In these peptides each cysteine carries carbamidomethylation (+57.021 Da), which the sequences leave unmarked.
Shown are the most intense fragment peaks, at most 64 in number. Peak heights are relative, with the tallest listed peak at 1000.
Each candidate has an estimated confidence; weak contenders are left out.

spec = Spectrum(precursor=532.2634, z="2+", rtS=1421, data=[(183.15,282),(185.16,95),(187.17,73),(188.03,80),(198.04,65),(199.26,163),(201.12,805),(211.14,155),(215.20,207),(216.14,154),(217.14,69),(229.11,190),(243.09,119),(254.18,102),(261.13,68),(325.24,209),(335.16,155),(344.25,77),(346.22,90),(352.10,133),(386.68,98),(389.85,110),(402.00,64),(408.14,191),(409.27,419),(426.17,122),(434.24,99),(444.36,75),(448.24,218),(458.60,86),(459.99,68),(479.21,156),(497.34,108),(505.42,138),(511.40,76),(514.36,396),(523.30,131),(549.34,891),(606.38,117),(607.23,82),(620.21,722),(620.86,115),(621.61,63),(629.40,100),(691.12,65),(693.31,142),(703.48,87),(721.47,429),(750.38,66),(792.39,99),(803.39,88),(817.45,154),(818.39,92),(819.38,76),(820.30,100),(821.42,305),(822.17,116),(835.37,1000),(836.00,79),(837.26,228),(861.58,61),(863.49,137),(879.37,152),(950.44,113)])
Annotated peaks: 335.16 = y2 | 448.24 = y3 | 549.34 = y4 | 620.21 = y5 | 721.47 = y6 | 835.37 = y7 | 229.11 = b2 | 444.36 = b4 | 409.27 = y7-H2O^2 | 211.14 = b2-H2O | 325.24 = b3-H2O | 426.17 = b4-H2O | 201.12 = a2 | 523.30 = parent-H2O^2
Proposed sequence: EVNTATLCR [99%]
PTMs: only the fixed ones
Precursor error: -0.5 ppm
From protein: Mediator of RNA polymerase II transcription subunit 30 (Med30, Q9CQI9)
Organism: Mus musculus
Observed mass: 1062.512 Da
Residues whose order the peaks leave open: E1-V2, C8-R9

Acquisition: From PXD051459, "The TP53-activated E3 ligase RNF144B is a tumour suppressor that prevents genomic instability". The biological material was derived from Mus musculus. Experimental condition: material: oncogene-expressing (E1A, HRas G12V) mouse embryonic fibroblasts; genotype: control shRNA (Renilla); medium: DMEM with 10% FBS. Digestion: trypsin. How were the spectra acquired? On Orbitrap Eclipse, using HCD. Fragment m/z values are accurate only to about 0.5.